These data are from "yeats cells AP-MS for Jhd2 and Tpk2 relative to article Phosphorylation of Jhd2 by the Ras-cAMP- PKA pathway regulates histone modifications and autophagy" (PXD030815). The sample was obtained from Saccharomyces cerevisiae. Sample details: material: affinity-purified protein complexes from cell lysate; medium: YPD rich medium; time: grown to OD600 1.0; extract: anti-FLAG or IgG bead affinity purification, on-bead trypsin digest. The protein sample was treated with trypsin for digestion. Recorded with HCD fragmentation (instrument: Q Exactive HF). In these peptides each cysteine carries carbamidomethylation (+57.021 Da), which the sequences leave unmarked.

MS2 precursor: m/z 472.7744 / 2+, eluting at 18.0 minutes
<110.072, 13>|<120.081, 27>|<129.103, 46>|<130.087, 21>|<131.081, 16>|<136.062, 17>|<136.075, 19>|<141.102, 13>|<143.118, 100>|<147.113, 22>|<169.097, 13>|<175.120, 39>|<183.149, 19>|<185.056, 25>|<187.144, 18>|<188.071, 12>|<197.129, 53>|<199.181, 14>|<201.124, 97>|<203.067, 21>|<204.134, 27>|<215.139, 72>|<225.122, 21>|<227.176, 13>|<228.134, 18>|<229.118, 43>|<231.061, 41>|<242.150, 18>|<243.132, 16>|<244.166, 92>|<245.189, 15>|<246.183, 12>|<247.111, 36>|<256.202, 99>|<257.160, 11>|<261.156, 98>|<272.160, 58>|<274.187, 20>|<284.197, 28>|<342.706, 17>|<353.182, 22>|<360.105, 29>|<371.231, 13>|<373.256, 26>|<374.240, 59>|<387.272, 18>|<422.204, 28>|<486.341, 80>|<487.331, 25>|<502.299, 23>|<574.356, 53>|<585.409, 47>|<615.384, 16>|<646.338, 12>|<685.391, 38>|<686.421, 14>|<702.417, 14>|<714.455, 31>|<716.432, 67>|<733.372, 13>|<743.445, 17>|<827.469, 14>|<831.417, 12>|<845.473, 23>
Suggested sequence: VETLDIVR
ID confidence: 99%
Chemical formula: C41H73N11O14
Calculated mass: 943.5338 Da
Error: +0.4 ppm
Matched intensity: 18%
Cleavages seen: 7 of 7
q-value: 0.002
Protein match: Aconitate hydratase, mitochondrial (ACO1, P19414)
Protein positions: 45-52
Precursor neutral mass: 943.534 Da
Peptide ends: one end was not made by the enzyme
Order not shown by the fragments: none
Fragment ions:
y1	175.12
y2	274.19
y3	387.27
y4	502.30
y5	615.38
y6	716.43
y7	845.47
b2	229.12
y2-17	257.16
y7-18	827.47
a2	201.12